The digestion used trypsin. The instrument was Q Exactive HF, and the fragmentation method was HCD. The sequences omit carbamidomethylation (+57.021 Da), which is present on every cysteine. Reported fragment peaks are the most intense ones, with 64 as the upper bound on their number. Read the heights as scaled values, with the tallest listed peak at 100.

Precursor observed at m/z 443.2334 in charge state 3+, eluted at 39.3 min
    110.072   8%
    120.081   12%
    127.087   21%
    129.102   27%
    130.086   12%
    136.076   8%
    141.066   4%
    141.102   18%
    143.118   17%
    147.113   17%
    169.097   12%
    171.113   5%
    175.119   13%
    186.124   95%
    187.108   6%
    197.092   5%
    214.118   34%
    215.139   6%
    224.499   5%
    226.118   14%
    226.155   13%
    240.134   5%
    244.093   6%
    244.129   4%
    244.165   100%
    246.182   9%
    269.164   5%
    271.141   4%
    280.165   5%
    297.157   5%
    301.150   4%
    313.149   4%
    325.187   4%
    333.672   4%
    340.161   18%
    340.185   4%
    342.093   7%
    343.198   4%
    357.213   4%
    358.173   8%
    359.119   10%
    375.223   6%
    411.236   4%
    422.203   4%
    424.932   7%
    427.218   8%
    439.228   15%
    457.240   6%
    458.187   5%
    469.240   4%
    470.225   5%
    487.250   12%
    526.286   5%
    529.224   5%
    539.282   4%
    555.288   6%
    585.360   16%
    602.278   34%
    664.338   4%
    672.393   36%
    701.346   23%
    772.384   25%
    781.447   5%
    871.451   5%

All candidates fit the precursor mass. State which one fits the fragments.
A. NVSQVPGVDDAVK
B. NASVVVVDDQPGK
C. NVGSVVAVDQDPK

C, which is NVGSVVAVDQDPK. b and y ion matches: 4 for A, 1 for B and 12 for C.

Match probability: 99%
What each peak is:
129.102: y(1)-H2O
130.086: y(1)-NH3
143.118: internal-VA-CO
147.113: y(1)
169.097: internal-SV-H2O
171.113: internal-VA
186.124: a(2)
187.108: internal-SV
197.092: b(2)-NH3
214.118: b(2)
226.155: y(2)-H2O
244.093: internal-DQ
244.129: y(4)++
244.165: y(2)
271.141: b(3)
340.161: b(4)-H2O
343.198: internal-VGSV
357.213: internal-SVVA
358.173: b(4)
359.119: internal-DQD
439.228: b(5)-H2O
457.240: b(5)
458.187: internal-VDQD
469.240: y(4)-H2O
470.225: y(4)-NH3
487.250: y(4)
539.282: b(6)-NH3
602.278: y(5)
701.346: y(6)
772.384: y(7)
871.451: y(8)